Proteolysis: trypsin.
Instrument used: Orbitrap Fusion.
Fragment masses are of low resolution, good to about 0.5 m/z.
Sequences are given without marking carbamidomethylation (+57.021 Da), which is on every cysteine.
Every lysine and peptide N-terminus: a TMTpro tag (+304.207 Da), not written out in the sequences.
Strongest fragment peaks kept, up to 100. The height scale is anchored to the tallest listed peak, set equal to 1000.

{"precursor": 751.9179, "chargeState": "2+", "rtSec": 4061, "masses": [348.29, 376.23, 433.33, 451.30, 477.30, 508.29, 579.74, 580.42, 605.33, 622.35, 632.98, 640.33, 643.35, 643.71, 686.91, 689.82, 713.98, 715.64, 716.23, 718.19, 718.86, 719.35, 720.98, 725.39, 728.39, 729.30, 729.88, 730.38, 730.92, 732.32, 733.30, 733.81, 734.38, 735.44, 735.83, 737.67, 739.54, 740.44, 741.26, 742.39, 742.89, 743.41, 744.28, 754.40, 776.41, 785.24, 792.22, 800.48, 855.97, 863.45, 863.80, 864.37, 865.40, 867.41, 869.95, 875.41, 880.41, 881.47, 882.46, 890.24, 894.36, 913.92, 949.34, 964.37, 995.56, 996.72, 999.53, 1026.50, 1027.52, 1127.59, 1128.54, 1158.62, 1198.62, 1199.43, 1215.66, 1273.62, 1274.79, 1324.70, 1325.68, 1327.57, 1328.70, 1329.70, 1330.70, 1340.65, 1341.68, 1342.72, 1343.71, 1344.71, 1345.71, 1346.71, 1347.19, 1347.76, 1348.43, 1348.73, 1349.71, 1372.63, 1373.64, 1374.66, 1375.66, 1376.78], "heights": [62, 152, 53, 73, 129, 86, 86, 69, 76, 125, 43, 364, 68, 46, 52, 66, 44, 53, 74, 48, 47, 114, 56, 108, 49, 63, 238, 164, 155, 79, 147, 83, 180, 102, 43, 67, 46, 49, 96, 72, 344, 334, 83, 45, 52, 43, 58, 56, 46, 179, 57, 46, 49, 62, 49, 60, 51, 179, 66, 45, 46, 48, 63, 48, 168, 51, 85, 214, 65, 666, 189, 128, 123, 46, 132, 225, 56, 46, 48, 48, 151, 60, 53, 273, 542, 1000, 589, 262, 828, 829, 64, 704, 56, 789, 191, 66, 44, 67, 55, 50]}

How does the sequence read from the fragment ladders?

A neutral mass of 1501.821 Da follows from the precursor at m/z 751.9179 with charge 2+.

Reading from the C-terminal end, the y series starts at water plus a proton (19.018):
y? 508.29: +489.27 = a mass that would fit G + K(+304.21)
y? 863.45: +355.16 = a gap (residues unknown)
y? 1026.50: +163.05 = Y
y? 1127.59: +101.09 = T
Taking the last y ion from MH+ leaves 375.24 = A with the terminal +304.21

Starting from a proton (1.007), the b series reads from the N-terminus:
b1 376.23: +375.22 = A with the terminal +304.21
b2 477.30: +101.07 = T
b3 640.33: +163.03 = Y
b5 881.47: +241.14 = a mass that would fit L/I + Q
b6 995.56: +114.09 = N
b7 1158.62: +163.06 = Y
b8 1215.66: +57.04 = G
b9 1328.70: +113.04 = L/I
From the last b ion up to MH+ less water: 156.12 = R

From these steps alone: ATY[gap 241.14]NYGLR. Mass does not tell L from I, so L stands for either.

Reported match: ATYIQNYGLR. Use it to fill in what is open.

The gap of 241.14 is IQ, calculated 241.143.
Peptide mass: 1501.821 Da (calculated).

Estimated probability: 99%
What each peak is: [(508.29, "y4"), (863.45, "y7"), (1026.50, "y8"), (1127.59, "y9"), (376.23, "b1"), (477.30, "b2"), (640.33, "b3"), (881.47, "b5"), (995.56, "b6"), (1158.62, "b7"), (1215.66, "b8"), (1328.70, "b9"), (605.33, "y5-NH3"), (732.32, "y6-H2O"), (733.30, "y6-NH3"), (1198.62, "b8-NH3"), (348.29, "a1"), (725.39, "a4"), (622.35, "y5 or b3-H2O"), (742.89, "p-H2O²⁺"), (882.46, "b5 13C"), (996.72, "b6 13C"), (1027.52, "y8 13C"), (1128.54, "y9 13C"), (1199.43, "b8-NH3 13C"), (1329.70, "b9 13C")]